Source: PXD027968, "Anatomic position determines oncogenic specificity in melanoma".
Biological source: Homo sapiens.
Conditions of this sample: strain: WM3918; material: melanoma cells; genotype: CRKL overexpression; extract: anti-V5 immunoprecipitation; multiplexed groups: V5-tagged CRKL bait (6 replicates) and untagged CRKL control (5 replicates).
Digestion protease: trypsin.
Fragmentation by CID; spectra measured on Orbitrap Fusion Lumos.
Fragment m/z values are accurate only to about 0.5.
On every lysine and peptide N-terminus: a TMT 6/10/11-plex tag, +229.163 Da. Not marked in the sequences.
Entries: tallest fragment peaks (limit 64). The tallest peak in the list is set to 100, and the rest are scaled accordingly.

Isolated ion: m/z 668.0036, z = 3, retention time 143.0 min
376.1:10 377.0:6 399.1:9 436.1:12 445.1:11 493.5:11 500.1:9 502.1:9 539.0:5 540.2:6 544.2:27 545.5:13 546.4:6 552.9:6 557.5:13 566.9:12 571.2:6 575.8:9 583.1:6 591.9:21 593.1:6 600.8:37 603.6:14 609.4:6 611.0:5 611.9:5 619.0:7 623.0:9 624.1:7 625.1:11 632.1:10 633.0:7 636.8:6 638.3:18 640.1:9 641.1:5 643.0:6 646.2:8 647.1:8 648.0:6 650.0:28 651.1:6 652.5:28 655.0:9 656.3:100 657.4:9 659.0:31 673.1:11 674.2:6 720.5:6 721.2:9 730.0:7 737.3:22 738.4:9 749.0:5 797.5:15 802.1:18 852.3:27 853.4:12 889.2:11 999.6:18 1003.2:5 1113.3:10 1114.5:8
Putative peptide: GFGFVDFNSEED[Dehydrated]AK
How sure: 0.55
Other contenders: GFGFVDFNSE[Dehydrated]EDAK, 0.20; GFGFVDFNSEE[Dehydrated]DAK, 0.10
The site of the modification is ambiguous.
From protein: Nucleolin (NCL, P19338)
Position in protein: 611-624
Observed mass: 2000.989 Da
Assignments (first sequence):
* 376.1 = y1
* 445.1 = y6^2+
* 500.1 = b7^2+
* 502.1 = y7^2+
* 544.2 = y3
* 557.5 = b8^2+
* 575.8 = y8^2+
* 591.9 = b9-H2O^2+
* 600.8 = b9^2+
* 638.3 = b4
* 656.3 = b10-H2O^2+ or y4-NH3
* 673.1 = y4
* 674.2 = y4 iso1
* 737.3 = b5
* 738.4 = b5 iso1
* 802.1 = y5
* 852.3 = b6
* 853.4 = b6 iso1
* 889.2 = y6
* 1003.2 = y7
* 1113.3 = b8
* 1114.5 = b8 iso1